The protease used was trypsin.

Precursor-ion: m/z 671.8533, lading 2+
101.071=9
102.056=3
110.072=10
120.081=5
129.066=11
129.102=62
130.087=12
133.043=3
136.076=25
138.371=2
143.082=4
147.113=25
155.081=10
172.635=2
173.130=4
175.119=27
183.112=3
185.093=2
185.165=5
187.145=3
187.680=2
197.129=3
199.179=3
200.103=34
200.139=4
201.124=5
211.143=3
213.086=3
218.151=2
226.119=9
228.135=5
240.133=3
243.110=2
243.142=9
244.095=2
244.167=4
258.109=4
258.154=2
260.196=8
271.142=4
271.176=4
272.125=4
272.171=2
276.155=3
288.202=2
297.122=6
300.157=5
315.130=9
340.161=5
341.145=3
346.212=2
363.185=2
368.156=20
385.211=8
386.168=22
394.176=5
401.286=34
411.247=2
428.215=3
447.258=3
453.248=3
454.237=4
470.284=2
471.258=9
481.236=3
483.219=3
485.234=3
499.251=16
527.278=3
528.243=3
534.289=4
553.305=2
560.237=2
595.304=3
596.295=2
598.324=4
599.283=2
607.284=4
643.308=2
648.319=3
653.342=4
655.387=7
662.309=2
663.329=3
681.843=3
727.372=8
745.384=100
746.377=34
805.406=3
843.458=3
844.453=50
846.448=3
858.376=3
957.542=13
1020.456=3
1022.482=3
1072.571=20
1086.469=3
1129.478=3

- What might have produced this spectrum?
  AGAAN(deam)IVPNSTGAAK
Match confidence: 99%

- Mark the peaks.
  101.071 a2 | 129.066 b2 | 129.102 y1-H2O | 130.087 y1-NH3 | 143.082 int AA | 147.113 y1 | 197.129 int VP | 200.103 b3 | 200.139 y2-H2O | 201.124 y2-NH3 | 218.151 y2 | 258.109 int AAN(deam) | 271.142 b4 | 271.176 y3-H2O | 300.157 int AN(deam)I | 315.130 int GAAN(deam) | 346.212 y4 | 368.156 b5-H2O | 386.168 b5 | 447.258 y5 | 471.258 a6 | 481.236 b6-H2O | 499.251 b6 | 528.243 int PNSTGA | 534.289 y6 | 598.324 b7 | 648.319 y7 | 663.329 precursor-NH3 2+ | 727.372 y8-H2O | 745.384 y8 | 844.453 y9 | 957.542 y10 | 1072.571 y11

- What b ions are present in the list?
  b2, b3, b4, b5, b6 and b7.

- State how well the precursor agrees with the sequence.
  Since the calculated m/z is 671.8517, the error works out to +2.4 ppm.